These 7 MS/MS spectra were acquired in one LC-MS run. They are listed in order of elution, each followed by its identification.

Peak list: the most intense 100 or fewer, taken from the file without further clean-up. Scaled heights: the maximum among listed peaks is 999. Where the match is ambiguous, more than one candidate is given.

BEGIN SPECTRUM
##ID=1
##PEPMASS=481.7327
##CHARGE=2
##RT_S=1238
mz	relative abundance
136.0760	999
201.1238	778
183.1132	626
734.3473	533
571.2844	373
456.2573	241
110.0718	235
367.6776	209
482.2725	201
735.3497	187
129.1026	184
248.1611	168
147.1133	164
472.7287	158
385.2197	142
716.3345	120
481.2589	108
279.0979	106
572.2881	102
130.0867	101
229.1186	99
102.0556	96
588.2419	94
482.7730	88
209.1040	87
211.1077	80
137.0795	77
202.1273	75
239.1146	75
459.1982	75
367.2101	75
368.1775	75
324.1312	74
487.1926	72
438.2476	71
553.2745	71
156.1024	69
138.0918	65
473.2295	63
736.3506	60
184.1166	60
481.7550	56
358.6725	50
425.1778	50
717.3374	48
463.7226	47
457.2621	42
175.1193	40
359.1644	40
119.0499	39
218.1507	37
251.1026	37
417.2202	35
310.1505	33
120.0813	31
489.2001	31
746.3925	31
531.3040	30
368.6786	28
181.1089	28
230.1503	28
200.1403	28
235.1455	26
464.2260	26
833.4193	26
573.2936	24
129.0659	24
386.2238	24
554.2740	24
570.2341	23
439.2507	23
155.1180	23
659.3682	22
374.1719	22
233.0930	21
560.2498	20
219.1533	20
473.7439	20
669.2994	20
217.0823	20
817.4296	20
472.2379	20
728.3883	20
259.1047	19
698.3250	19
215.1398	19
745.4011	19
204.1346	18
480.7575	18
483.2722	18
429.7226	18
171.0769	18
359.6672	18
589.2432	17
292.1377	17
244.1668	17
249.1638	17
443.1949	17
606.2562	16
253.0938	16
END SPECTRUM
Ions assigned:
y1 147.1133
y2 248.1611
y3 385.2197
y4 456.2573
y5 571.2844
y6 734.3473
y6++ 367.6776
y7 833.4193
b2 229.1186
y1-H2O 129.1026
y1-NH3 130.0867
y2-H2O 230.1503
y3-H2O 367.2101
y4-H2O 438.2476
y5-H2O 553.2745
y6-H2O 716.3345
y6-H2O++ 358.6725
y6-NH3++ 359.1644
b2-H2O 211.1077
b3-H2O 374.1719
b4-H2O 489.2001
a1 102.0556
a2 201.1238
p-H2O++ 472.7287
internal AH-CO 181.1089
internal AH 209.1040
internal HT 239.1146
internal YD-CO 251.1026
internal YD 279.0979
internal AHT 310.1505
internal DAH 324.1312
internal DAHT 425.1778
internal YDAH 487.1926
immonium H 110.0718
immonium Y 136.0760
immonium Y isotope 137.0795
a2 isotope 202.1273
y2 isotope 249.1638
y6-NH3++ isotope 359.6672
y6++ isotope 368.1775
y6++ 2nd isotope 368.6786
y3 isotope 386.2238
y4-H2O isotope 439.2507
y4 isotope 457.2621
p-H2O++ isotope 473.2295
y5-H2O isotope 554.2740
y5 isotope 572.2881
y5 2nd isotope 573.2936
y6-H2O isotope 717.3374
y6 isotope 735.3497
y6 2nd isotope 736.3506
Sequence: Q(deam)VYDAHTK (almost certain, 99%)
Modifications: deamidation on Q1
Formula: C42H63N11O15
Precursor error: +0.3 ppm
Intensity explained: 74%

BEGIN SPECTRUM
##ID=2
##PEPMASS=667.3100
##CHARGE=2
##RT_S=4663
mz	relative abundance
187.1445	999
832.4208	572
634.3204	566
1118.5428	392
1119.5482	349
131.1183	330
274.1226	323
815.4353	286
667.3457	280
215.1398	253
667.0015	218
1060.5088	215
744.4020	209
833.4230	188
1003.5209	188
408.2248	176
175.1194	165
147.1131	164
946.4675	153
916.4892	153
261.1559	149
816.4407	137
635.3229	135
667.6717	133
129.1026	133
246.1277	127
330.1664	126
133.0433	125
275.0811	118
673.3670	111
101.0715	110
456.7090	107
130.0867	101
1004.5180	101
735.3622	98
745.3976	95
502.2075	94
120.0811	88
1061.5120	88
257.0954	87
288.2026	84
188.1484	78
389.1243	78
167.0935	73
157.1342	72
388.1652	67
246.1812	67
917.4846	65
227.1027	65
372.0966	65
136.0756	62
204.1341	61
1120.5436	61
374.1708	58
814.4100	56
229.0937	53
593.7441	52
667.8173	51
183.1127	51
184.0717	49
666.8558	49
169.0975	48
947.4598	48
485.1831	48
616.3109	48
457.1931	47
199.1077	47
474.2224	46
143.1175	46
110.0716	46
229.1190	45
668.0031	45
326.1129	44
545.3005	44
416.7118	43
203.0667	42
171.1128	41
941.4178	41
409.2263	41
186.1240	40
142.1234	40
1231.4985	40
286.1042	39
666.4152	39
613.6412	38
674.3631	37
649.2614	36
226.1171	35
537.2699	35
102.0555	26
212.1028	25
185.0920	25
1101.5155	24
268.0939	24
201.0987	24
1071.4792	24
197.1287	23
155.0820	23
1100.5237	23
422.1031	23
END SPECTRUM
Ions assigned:
y1 147.1131
y2 204.1341
y3 261.1559
y4 408.2248
y5 537.2699
y6 634.3204
y7 735.3622
y8 832.4208
y8++ 416.7118
y9 946.4675
y10 1060.5088
b2 274.1226
b3 388.1652
b4 502.2075
y1-H2O 129.1026
y1-NH3 130.0867
y2-H2O 186.1240
y8-H2O 814.4100
b4-NH3 485.1831
a2 246.1277
internal PQ(deam)F 374.1708
internal C(cam)NN 389.1243
immonium F 120.0811
immonium C(cam) 133.0433
y4 isotope 409.2263
y6 isotope 635.3229
y8 isotope 833.4230
y10 isotope 1061.5120
Sequence: LC(cam)NNPTPQ(deam)FGGK (almost certain, 99%)
Modifications: carbamidomethylation on C2 and deamidation on Q8
Formula: C57H88N16O19S
Precursor error: -5.8 ppm
Intensity explained: 36%

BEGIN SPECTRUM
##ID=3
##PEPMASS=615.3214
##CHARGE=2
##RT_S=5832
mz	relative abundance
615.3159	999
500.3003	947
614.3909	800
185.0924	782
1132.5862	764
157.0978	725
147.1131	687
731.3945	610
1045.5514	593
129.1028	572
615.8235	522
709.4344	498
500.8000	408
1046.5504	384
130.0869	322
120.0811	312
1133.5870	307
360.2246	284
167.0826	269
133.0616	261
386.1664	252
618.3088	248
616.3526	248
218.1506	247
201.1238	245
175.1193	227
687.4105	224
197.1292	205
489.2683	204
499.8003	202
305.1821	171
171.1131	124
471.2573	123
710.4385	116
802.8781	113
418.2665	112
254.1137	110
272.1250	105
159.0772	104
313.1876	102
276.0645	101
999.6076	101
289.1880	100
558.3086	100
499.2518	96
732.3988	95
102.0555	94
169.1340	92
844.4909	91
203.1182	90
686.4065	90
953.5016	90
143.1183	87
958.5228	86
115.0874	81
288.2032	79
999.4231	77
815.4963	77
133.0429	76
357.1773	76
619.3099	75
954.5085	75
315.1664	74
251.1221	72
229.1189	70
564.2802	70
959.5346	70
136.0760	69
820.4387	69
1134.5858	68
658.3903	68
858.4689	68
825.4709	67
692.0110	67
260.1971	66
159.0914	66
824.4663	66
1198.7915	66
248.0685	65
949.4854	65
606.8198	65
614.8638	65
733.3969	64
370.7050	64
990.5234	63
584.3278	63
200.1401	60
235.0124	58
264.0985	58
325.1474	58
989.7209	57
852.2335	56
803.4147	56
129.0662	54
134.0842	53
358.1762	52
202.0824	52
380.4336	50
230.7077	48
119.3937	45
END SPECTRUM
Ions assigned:
y1 147.1131
y2 218.1506
y3 289.1880
y4 360.2246
y5 489.2683
y6 618.3088
y7 731.3945
y9 958.5228
y10 1045.5514
y11 1132.5862
b2 185.0924
b3 272.1250
b4 386.1664
b5 499.2518
y1-H2O 129.1028
y1-NH3 130.0869
y2-H2O 200.1401
y2-NH3 201.1238
y5-H2O 471.2573
b2-H2O 167.0826
b3-H2O 254.1137
a2 157.0978
internal SN 202.0824
internal SNL 315.1664
immonium E 102.0555
y6 isotope 619.3099
y7 isotope 732.3988
y7 2nd isotope 733.3969
y9 isotope 959.5346
y10 isotope 1046.5504
y11 isotope 1133.5870
y11 2nd isotope 1134.5858
Sequence: PSSNLLEEAAAK (almost certain, 99%)
Modifications: none
Formula: C52H88N14O20
Precursor error: -1.4 ppm
Intensity explained: 47%

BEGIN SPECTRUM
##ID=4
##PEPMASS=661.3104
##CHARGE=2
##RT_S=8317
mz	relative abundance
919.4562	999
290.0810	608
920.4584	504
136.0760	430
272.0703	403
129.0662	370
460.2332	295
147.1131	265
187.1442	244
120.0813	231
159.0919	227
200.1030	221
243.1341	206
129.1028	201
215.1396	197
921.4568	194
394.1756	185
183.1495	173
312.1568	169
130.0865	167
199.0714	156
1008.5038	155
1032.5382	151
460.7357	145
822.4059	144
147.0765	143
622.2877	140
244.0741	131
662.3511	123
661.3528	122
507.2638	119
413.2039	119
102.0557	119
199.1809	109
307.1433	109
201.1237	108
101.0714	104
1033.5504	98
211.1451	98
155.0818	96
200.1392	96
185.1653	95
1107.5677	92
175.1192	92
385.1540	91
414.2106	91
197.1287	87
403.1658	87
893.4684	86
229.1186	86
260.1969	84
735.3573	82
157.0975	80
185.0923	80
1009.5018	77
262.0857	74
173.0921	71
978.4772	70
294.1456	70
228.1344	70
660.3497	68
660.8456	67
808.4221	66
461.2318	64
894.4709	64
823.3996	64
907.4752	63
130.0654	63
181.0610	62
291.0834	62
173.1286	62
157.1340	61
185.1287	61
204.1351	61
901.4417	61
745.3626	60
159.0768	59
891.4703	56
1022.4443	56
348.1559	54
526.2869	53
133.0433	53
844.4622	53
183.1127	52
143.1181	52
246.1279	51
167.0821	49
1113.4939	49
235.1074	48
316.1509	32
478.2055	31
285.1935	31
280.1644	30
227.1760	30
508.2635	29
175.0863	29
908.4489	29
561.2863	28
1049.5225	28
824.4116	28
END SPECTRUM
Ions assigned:
y1 147.1131
y2 307.1433
y3 394.1756
y4 507.2638
y5 622.2877
y7 822.4059
y8 919.4562
y8++ 460.2332
y9 1032.5382
b2 290.0810
b3 403.1658
y1-H2O 129.1028
y1-NH3 130.0865
y8-H2O 901.4417
b2-H2O 272.0703
b3-H2O 385.1540
a1 102.0557
a2 262.0857
internal SLD 316.1509
internal PSLD 413.2039
internal PSLDL 526.2869
immonium C(cam) 133.0433
b2 isotope 291.0834
y8++ isotope 460.7357
y4 isotope 508.2635
y8 isotope 920.4584
y8 2nd isotope 921.4568
y9 isotope 1033.5504
Sequence: Q(deam)C(cam)LPSLDLSC(cam)K (almost certain, 99%)
Modifications: deamidation on Q1, carbamidomethylation on C2 and carbamidomethylation on C10
Formula: C54H92N14O20S2
Precursor error: +0.7 ppm
Intensity explained: 44%

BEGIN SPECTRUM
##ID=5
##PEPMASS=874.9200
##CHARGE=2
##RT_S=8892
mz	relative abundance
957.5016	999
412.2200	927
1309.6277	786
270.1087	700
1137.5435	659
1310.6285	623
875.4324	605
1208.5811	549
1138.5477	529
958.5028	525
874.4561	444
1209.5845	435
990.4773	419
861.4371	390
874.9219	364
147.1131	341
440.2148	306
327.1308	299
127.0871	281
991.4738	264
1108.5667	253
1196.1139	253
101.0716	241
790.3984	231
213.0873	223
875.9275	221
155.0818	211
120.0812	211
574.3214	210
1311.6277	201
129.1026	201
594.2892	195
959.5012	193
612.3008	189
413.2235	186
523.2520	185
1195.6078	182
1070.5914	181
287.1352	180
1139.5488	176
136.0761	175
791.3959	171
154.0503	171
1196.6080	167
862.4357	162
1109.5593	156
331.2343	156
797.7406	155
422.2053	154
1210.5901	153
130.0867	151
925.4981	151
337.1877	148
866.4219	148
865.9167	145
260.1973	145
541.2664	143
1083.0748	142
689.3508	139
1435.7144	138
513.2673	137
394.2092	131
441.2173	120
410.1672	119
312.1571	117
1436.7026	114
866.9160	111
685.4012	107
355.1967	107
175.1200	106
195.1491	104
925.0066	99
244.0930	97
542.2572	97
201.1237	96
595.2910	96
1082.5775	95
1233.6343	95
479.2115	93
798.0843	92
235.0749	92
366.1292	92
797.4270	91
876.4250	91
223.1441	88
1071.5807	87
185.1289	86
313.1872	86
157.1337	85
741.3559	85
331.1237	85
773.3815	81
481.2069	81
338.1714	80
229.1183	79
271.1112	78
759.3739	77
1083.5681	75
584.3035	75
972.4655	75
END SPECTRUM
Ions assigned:
y1 147.1131
y2 260.1973
y3 331.2343
y5 574.3214
y6 689.3508
y7 790.3984
y8 861.4371
y9 990.4773
y10 1137.5435
y11 1208.5811
y12 1309.6277
b2 155.0818
b3 270.1087
b4 327.1308
b5 440.2148
b6 541.2664
b7 612.3008
b8 759.3739
y1-H2O 129.1026
y1-NH3 130.0867
y9-H2O 972.4655
b5-H2O 422.2053
b6-H2O 523.2520
b7-H2O 594.2892
b8-H2O 741.3559
a2 127.0871
a5 412.2200
a6 513.2673
a7 584.3035
p-H2O++ 865.9167
p++ 874.9219
internal AI-CO 157.1337
internal AI 185.1289
internal PD 213.0873
internal NQ(deam) 244.0930
internal TDN 331.1237
immonium F 120.0812
b3 isotope 271.1112
a5 isotope 413.2235
b5 isotope 441.2173
b7-H2O isotope 595.2910
y7 isotope 791.3959
y8 isotope 862.4357
p-H2O++ isotope 866.4219
p-H2O++ 2nd isotope 866.9160
y9 isotope 991.4738
y10 isotope 1138.5477
y10 2nd isotope 1139.5488
y11 isotope 1209.5845
y11 2nd isotope 1210.5901
y12 isotope 1310.6285
y12 2nd isotope 1311.6277
Sequence: GPDGLTAFEATDNQ(deam)AIK (highly likely, 95%)
Modifications: deamidation on Q14
Formula: C75H117N19O29
Precursor error: -0.6 ppm
Intensity explained: 61%

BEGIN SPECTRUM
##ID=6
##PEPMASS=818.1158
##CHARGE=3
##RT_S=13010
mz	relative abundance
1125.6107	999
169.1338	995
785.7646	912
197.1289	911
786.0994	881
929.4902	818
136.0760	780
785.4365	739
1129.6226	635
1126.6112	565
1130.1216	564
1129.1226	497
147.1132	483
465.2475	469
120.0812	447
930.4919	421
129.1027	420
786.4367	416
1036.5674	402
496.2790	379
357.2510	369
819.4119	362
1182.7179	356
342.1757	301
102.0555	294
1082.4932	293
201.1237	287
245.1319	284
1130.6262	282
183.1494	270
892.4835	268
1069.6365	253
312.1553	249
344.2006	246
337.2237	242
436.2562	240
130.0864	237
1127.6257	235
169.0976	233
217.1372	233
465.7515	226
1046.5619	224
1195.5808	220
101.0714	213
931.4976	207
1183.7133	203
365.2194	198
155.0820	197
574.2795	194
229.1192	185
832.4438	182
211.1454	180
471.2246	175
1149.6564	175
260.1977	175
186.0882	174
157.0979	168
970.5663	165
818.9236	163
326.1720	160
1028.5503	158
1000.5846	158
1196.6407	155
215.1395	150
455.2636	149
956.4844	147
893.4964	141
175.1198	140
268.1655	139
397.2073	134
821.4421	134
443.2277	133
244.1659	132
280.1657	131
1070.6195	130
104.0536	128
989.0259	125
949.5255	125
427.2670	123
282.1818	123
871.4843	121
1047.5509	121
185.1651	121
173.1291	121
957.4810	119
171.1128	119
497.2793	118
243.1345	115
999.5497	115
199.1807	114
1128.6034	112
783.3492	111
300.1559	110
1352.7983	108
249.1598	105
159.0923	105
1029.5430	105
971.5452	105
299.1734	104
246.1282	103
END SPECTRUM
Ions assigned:
y1 175.1198
y7 832.4438
y8 929.4902
y8++ 465.2475
y9 1028.5503
y10 1125.6107
y11 1196.6407
y22++ 1128.6034
y23+++ 785.7646
b2 197.1289
b3 312.1553
b5 496.2790
b8 821.4421
b9 892.4835
b11 1046.5619
a2 169.1338
internal APV 268.1655
internal LAP 282.1818
internal DLA 300.1559
internal PVE 326.1720
internal PGPL 365.2194
internal DLAP 397.2073
internal PGPLA 436.2562
immonium E 102.0555
y8++ isotope 465.7515
b5 isotope 497.2793
y23+++ isotope 786.0994
y23+++ 2nd isotope 786.4367
y8 isotope 930.4919
y8 2nd isotope 931.4976
y10 isotope 1126.6112
Sequence: PVDLAPVEAPGPLAPVPSTVC(cam)PLR (almost certain, 99%)
Modifications: carbamidomethylation on C21
Formula: C111H182N28O32S
Precursor error: +2.4 ppm
Intensity explained: 42%

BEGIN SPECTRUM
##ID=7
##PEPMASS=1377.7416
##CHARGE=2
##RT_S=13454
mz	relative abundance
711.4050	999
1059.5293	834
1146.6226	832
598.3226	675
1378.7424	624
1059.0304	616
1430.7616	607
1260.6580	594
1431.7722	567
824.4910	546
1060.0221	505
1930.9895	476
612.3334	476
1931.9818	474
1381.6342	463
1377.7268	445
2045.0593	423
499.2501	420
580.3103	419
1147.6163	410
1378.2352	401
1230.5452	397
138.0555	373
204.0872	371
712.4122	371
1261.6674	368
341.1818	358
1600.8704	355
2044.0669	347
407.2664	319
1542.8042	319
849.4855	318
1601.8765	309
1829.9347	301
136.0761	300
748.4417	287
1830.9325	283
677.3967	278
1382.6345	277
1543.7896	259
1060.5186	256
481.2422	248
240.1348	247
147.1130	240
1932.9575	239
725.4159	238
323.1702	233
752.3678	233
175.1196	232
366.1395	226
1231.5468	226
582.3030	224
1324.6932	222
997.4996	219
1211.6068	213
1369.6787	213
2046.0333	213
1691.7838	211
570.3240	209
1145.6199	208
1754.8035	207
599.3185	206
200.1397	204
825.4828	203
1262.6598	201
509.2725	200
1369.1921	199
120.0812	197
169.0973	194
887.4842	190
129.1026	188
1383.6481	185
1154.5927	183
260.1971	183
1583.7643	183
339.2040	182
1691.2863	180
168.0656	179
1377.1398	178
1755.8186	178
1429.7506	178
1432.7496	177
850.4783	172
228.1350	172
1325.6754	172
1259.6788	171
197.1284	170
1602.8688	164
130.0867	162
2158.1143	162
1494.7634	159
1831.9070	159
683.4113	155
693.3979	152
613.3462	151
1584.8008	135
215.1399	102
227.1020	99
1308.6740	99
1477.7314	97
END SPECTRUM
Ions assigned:
y1 147.1130
y2 260.1971
y3 407.2664
y6 677.3967
y7 748.4417
y8 849.4855
y11 1146.6226
y12 1260.6580
y14 1430.7616
y16 1600.8704
y18 1829.9347
y19 1930.9895
y20 2044.0669
b2 197.1284
b4 339.2040
b7 598.3226
b8 711.4050
b9 824.4910
b12 1154.5927
b13 1211.6068
b14 1324.6932
y1-H2O 129.1026
y1-NH3 130.0867
b6-H2O 509.2725
b7-H2O 580.3103
b8-H2O 693.3979
a7 570.3240
a8 683.4113
internal PA 169.0973
internal IN-CO 200.1397
internal IT 215.1399
internal IN 228.1350
internal PAA 240.1348
internal PAAT 341.1818
internal PAATSA 499.2501
immonium F 120.0812
b8 isotope 712.4122
y11 isotope 1147.6163
y12 isotope 1261.6674
y12 2nd isotope 1262.6598
y14 isotope 1431.7722
y16 isotope 1601.8765
y16 2nd isotope 1602.8688
y18 isotope 1830.9325
y19 isotope 1931.9818
y20 isotope 2045.0593
Sequence: VPAATSAIITNDGIGINPAQ(deam)TAGNVFLK (highly likely, 90%); else VPAATSAIITNDGIGIN(deam)PAQTAGNVFLK (less likely, 5%)
The fragments leave the site open.
Modifications: deamidation on Q20
Formula: C122H200N32O40
Precursor error: +3.2 ppm
Intensity explained: 52%

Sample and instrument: The sample originates from Homo sapiens. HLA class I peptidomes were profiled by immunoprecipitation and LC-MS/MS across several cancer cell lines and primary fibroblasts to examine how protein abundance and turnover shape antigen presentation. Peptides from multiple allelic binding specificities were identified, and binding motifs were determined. The sample: material: cells; extract: HLA class I bound peptides (immunoprecipitation); fraction: SCX fraction 1. Fragmentation: HCD.